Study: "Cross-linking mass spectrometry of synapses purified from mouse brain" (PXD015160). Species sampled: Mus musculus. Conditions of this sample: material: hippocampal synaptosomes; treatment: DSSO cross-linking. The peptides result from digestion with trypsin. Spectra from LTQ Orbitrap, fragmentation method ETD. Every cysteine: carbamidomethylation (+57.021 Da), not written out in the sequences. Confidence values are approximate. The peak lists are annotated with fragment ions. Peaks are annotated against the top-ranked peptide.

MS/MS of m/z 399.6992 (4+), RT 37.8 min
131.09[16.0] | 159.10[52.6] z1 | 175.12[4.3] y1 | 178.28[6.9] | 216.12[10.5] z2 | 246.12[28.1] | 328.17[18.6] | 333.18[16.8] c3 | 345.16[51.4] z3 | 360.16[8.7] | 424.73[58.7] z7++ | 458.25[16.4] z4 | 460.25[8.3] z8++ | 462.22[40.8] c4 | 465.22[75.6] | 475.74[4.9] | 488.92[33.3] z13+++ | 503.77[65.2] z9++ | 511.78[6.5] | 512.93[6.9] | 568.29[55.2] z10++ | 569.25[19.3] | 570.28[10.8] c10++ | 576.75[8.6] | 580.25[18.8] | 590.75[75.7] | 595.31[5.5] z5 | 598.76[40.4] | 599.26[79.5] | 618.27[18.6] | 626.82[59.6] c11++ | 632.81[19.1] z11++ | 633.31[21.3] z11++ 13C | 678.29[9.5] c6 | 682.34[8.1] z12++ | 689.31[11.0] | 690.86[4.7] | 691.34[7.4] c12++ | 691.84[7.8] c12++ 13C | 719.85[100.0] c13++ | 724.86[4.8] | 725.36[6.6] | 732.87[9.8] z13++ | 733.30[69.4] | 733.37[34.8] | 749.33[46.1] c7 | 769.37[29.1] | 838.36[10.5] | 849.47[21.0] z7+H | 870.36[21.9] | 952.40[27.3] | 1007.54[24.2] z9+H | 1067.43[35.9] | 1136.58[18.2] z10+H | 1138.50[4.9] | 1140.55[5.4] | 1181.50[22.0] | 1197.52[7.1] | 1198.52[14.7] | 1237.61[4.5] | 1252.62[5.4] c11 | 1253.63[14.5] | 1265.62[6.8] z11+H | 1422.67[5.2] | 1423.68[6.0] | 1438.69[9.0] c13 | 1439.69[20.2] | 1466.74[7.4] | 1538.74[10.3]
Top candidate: DTVEESARPHLEGR
Reliability: firm
Modifications: none; Calculated mass: 1594.7699 Da; Intensity explained: 50%; Precursor neutral mass: 1594.768 Da